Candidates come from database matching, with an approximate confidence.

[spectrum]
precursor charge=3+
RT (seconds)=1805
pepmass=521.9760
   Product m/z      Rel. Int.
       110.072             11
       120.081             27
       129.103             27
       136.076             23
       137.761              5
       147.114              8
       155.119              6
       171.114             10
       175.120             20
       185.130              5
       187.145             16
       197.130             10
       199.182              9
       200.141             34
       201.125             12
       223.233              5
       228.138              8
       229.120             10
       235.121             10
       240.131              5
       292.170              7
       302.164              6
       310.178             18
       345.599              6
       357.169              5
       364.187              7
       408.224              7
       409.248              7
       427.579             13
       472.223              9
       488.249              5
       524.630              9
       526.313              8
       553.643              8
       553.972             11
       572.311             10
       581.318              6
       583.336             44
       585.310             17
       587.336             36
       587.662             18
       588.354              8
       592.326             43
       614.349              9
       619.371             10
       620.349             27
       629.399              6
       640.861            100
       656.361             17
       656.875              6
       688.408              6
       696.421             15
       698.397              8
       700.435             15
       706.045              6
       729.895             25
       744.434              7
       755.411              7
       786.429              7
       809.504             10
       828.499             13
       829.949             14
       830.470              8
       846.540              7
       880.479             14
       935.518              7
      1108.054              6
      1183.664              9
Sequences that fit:
1. LGLPPGGYILGTIHR (99%)
PTMs: none
Monoisotopic mass: 1562.8933 Da
Precursor mass error: +8.2 ppm
Intensity explained: 38%
Bonds covered: 8 of 14
From protein: UDP-N-acetylglucosamine 2-epimerase (Non-hydrolysing) (DEACI_0260, A0A8S0WKV1)
Residues: 172-186
Organism: Acididesulfobacillus acetoxydans
Residues the ladder does not order: L1-G2, P5-Y8, T12-H14
Labelled peaks:
640.86	y12 2+
583.34	y5
592.33	y11 2+
136.08	imm Y
175.12	y1
585.31	PPGGYI internal
696.42	y6
427.58	y12 3+
110.07	imm H
171.11	b2
809.50	y7
472.22	PPGGY internal
1183.66	y11
526.31	y4
755.41	b8
292.17	y5 2+
688.41	y13-H2O 2+

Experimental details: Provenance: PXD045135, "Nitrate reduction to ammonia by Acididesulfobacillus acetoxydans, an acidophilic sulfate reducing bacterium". The sample is from Acididesulfobacillus acetoxydans. Sample details: strain: DSM 29876; material: cells; medium: anoxic basal medium with glycerol and yeast extract; time: mid-exponential phase; treatment: nitrate as electron acceptor (20 mM nitrate). Protease used: trypsin. Instrument and fragmentation method: Orbitrap Exploris 480, HCD.